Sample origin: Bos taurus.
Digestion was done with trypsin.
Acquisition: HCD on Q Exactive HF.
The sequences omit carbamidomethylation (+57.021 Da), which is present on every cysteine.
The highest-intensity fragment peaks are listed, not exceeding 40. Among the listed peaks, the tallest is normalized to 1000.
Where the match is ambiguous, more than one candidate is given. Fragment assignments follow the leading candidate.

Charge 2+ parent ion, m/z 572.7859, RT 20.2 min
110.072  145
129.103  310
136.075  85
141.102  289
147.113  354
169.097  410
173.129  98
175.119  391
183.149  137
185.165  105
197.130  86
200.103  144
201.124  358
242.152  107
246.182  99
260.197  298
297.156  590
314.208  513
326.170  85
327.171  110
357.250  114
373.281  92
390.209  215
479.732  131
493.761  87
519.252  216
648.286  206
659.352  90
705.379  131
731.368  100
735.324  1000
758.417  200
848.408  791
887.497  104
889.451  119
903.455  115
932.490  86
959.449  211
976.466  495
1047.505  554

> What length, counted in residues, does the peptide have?
Residues: 11.

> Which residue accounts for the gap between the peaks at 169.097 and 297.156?
Delta = 128.059; match: glutamine (Q) (residue mass 128.059).

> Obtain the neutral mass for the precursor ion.
1143.557 Da, found by subtracting 1.00728 from the m/z and multiplying the difference by 2.

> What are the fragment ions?
y7: 735.32
y8: 848.41
b3: 297.16
y10: 1047.51
y9: 976.47
b2: 169.10
y1: 175.12
internal LS: 201.12
a2: 141.10
y5: 519.25
y4: 390.21
y9-NH3: 959.45
internal AQ: 200.10
y9-H2O++: 479.73
internal LS-CO: 173.13

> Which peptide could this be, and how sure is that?
1. PAQLSEEGSAR: firm, 99%

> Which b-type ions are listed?
b2 and b3.

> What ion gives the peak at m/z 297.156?
The ion b3 accounts for m/z 297.156: the first 3 residues (PAQ), charge 1+.

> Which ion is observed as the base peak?
m/z 735.324 is labelled y7, which refers to the last 7 residues (SEEGSAR), charge 1+.

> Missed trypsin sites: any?
There are none.